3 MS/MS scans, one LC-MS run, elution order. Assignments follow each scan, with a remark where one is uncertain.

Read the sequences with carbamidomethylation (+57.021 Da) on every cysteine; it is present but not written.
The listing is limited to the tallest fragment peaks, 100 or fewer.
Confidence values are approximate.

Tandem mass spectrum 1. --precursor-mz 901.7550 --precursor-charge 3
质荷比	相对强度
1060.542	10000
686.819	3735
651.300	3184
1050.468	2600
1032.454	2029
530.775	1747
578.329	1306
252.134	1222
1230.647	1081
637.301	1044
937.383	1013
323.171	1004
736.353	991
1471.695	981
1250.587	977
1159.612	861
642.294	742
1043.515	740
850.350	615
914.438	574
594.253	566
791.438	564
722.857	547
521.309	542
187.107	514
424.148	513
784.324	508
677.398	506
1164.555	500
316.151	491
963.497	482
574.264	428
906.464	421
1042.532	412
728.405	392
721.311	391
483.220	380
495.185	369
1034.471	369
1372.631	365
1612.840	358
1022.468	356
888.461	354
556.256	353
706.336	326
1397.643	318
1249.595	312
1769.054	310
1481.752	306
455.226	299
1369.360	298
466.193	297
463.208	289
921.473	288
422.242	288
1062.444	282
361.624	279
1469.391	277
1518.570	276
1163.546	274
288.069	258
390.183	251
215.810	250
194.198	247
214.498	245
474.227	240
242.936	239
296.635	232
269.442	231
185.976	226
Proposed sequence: unidentified

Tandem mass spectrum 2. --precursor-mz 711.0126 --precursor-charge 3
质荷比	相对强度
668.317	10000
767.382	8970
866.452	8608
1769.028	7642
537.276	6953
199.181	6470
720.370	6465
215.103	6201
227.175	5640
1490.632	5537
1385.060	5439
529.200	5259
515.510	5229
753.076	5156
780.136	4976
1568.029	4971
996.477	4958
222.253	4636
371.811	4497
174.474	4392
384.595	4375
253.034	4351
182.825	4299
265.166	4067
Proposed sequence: CASPLYHHTGSSRRTCLK (speculative); or AEDLPGLSDTSPDISSRSGAR (speculative)
More than one sequence is compatible with the scan.
What each peak is under the best match: y12++ (720.370)

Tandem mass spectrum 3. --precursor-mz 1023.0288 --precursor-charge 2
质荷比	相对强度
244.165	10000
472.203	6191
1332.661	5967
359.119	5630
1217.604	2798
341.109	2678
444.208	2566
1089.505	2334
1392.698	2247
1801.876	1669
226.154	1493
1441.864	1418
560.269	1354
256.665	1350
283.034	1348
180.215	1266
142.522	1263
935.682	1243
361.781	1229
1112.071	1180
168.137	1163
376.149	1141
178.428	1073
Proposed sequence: unidentified

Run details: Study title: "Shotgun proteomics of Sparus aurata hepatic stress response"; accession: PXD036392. The biological material was derived from Sparus aurata. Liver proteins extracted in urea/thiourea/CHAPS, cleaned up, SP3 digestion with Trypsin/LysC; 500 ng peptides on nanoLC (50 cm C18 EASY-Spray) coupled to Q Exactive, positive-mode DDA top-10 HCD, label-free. Digestion was done with trypsin. Data acquired on Q Exactive.